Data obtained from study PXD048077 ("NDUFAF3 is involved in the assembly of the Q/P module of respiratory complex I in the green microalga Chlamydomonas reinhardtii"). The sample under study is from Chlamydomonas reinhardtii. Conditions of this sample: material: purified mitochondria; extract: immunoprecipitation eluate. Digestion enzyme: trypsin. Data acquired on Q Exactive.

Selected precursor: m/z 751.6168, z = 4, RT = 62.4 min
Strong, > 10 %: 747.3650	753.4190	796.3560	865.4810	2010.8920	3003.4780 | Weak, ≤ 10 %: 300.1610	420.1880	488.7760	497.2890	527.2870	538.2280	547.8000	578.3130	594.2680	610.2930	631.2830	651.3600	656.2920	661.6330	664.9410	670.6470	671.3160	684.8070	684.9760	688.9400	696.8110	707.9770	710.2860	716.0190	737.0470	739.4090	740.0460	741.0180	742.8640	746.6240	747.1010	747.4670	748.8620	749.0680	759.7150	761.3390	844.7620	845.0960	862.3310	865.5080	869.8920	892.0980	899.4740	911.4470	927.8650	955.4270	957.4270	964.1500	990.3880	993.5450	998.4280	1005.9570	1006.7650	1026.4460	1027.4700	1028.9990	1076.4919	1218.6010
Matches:
1. TTDKDYIASEHMQAFGNTQLTDYIIK (90%)
Modifications: none; Formula: C132H203N33O45S; Bond coverage: 8 of 25; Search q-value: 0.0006; Stretches of unproven order: T1-H11, Q13-A14, G16-N17, L20-T21, D22-K26
Fragment annotation: y5 (651.3600), y7 (865.5080), y8 (993.5450), y8++ (497.2890), y9++ (547.8000), b11++ (631.2830), b12++ (696.8110), b14++ (796.3560), b15++ (869.8920), b17++ (955.4270), b18 (2010.8920), b18++ (1005.9570), y8-NH3++ (488.7760), parent-H2O++++ (747.1010), parent-NH3++++ (747.3650), int FGNT (420.1880)